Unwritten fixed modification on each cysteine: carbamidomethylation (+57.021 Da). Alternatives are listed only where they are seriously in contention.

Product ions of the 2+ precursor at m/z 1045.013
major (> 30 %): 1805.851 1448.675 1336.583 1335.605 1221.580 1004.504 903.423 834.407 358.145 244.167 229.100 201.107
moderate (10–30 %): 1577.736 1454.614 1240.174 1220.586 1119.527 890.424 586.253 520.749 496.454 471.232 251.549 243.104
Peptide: IGIPMELDTDGIWCMLPK - high
Chemical formula: C93H149N21O27S3 | Calculated mass: 2088.0094 Da | Intensity explained: 77% | Bonds covered: 9 of 17 | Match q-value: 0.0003 | Observed mass: 2088.011 Da
Peaks accounted for:
244.167 y2
358.145 PME internal
1448.675 y12
201.107 PM-CO internal
903.423 y15(2+)
1805.851 y15
229.100 PM internal
834.407 y6
1335.605 y11
1221.580 y10 isotope
1004.504 y8
1577.736 y13
1220.586 y10
1119.527 y9
471.232 IPME internal
586.253 PMELD internal

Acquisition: Conditions of this sample: organism: Plasmodium falciparum; strain: NF54; extract: streptavidin pull-down of biotinylated proteins; method: nanoLC-MS/MS Orbitrap Exploris 480 DDA positive mode. The sample was digested using trypsin. Fragmentation technique: HCD.